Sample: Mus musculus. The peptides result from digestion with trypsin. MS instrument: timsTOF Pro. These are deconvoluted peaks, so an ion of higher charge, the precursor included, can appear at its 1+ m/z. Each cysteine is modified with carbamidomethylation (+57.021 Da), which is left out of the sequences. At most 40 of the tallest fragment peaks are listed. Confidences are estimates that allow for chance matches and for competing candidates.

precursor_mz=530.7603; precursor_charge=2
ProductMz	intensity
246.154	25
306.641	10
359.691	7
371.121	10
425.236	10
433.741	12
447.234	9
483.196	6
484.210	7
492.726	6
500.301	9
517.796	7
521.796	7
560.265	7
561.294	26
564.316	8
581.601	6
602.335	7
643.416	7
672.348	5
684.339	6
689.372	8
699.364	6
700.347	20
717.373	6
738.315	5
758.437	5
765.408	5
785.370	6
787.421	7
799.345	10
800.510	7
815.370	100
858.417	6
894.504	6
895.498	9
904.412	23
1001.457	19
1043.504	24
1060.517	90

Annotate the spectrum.
815.370 -> b7, 1060.517 -> precursor, 561.294 -> y5, 246.154 -> y2, 904.412 -> y8, 700.347 -> b6, 483.196 -> b4-NH3, 672.348 -> a6

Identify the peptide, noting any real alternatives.
RPMDSLDAR - 98%

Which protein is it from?
Signal transducer and activator of transcription 5A (Stat5a, P42230), residues 769 to 777.

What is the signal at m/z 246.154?
The peak at m/z 246.154 is the ion y2, which here means the last 2 residues (AR), charge 1+.